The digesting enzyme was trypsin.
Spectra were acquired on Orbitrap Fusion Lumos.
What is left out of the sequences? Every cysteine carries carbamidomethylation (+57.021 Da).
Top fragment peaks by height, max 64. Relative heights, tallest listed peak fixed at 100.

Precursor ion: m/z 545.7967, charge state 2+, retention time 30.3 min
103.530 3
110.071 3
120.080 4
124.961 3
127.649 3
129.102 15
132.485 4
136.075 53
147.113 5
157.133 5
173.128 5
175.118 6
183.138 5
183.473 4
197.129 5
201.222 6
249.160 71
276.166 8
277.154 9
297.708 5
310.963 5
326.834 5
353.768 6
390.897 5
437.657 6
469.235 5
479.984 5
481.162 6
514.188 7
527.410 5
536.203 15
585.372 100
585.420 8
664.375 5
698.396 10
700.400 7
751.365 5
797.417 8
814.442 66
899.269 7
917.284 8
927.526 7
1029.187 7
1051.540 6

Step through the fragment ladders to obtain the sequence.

Neutral mass 1089.579 Da (precursor m/z 545.7967, 2+).

From a start of water plus a proton (19.018), the y ions read from the C-terminal end:
y1 175.118: +156.100 = R
y2 276.166: +101.048 = T
y 585.372: +309.206 = an unread stretch
y 700.400: +115.028 = D
y 814.442: +114.042 = N
y 927.526: +113.084 = L/I
Subtracting the last y ion from MH+: 163.06 = Y

So far the sequence reads YLND<309.206>TR, with masses in place of the unread parts. Each L may be isoleucine.

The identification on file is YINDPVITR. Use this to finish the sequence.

Gap 309.206 -> PVI (309.205)
Total: 1089.582 Da calculated, 1089.579 Da from the precursor.

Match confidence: 99%
Peak labels:
y1+: 175.118
y2+: 276.166
y5+: 585.372
y6+: 700.400
y7+: 814.442
y8+: 927.526
b2+: 277.154
b7-H2O+: 797.417
a2+: 249.160
internal-PV: 197.129
Imm-Y: 136.075